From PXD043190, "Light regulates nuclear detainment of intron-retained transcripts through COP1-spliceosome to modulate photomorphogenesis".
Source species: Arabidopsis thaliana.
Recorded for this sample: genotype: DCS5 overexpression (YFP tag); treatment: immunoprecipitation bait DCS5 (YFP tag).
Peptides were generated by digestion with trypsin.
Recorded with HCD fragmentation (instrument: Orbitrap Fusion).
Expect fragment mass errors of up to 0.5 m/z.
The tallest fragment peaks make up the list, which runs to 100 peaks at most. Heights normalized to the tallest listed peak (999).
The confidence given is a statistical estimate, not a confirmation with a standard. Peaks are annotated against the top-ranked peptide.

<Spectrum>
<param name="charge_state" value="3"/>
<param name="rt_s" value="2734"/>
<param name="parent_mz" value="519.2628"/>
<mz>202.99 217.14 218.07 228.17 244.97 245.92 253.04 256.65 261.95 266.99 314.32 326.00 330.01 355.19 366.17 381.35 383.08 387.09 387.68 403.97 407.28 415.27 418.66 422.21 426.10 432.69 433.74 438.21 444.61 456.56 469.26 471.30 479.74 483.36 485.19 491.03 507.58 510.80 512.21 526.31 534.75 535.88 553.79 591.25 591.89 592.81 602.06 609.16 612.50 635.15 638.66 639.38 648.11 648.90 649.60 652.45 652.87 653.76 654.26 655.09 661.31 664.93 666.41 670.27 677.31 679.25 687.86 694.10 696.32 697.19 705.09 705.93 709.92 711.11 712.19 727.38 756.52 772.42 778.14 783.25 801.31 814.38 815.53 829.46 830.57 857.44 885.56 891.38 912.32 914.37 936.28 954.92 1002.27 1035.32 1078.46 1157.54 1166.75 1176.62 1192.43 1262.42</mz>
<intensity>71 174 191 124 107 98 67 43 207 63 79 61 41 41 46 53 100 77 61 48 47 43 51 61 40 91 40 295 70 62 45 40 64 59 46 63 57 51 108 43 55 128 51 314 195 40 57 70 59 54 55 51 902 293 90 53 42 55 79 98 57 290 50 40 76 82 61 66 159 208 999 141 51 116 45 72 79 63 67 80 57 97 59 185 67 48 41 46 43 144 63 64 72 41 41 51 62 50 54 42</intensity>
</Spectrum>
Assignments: 218.07 [y2 +AK], 438.21 [y4 +GY], 654.26 [y6 +SE], 783.25 [y7 +E], 912.32 [y8 +E], 534.75 [y9++ +R], 591.25 [y10++ +L], 648.11 [y11++ +L], 705.09 [y12++ +N], 261.95 [b2 +FN], 383.08 [y7-H2O++], 244.97 [b2-NH3 or b4++]
Peptide call: FNLLREESEGYAK (99%)
Monoisotopic mass: 1554.7678 Da
Mass error: -0.8 ppm
Explained intensity: 34%
Residues the ladder does not order: S8-E9, G10-Y11, A12-K13